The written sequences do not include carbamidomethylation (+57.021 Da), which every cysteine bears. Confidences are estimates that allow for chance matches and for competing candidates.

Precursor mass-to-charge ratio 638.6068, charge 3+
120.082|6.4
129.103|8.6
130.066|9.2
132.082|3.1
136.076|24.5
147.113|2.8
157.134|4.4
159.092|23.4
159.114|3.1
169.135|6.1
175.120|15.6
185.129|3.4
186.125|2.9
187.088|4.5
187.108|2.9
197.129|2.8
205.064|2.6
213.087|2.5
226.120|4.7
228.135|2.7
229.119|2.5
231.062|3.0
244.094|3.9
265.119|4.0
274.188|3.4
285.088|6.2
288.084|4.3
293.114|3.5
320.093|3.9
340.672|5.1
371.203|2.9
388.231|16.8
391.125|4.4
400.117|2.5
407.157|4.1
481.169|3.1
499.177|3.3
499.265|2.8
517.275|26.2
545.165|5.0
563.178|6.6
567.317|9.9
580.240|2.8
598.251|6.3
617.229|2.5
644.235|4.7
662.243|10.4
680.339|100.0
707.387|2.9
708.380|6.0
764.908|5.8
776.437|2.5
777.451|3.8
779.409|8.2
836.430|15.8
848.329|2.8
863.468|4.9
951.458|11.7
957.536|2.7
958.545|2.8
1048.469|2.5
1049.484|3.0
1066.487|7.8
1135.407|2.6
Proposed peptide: GGEM[Oxidation]GDVWDDGVYENVR - very strong
PTMs: oxidation on M4
Elemental formula: C80H116N22O31S
Calculated mass: 1912.7898 Da
Mass error: +4.6 ppm
Matched intensity: 72%
Neutral mass: 1912.799 Da
Stretches of unproven order: G1-E3, G5-D6
Assignments: y(1) (175.120) | y(2) (274.188) | y(3) (388.231) | y(4) (517.275) | y(5) (680.339) | y(5)²⁺ (340.672) | y(6) (779.409) | y(7) (836.430) | y(8) (951.458) | y(9) (1066.487) | b(3) (244.094) | b(4) (391.125) | b(6) (563.178) | b(7) (662.243) | b(8) (848.329) | b(11) (1135.407) | y(3)-NH3 (371.203) | y(4)-H2O (499.265) | y(9)-H2O (1048.469) | b(6)-CH4SO (499.177) | b(6)-H2O (545.165) | b(7)-CH4SO (598.251) | b(7)-H2O (644.235) | internal M[Oxidation]G (205.064) | internal DD (231.062) | internal YE-CO (265.119) | internal DDG (288.084) | internal YE (293.114) | internal M[Oxidation]GD (320.093) | internal YEN (407.157) | imm. Y (136.076) | imm. W (159.092)

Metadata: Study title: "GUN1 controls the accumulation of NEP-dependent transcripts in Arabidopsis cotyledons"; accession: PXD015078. Organism(s): Arabidopsis thaliana. Sample conditions: strain: Col-0; genotype: wild type; material: seedlings (cotyledons); treatment: none (no lincomycin); time: 6 days after sowing; extract: soluble protein fraction. The peptides result from digestion with trypsin. Spectrometer: Q Exactive.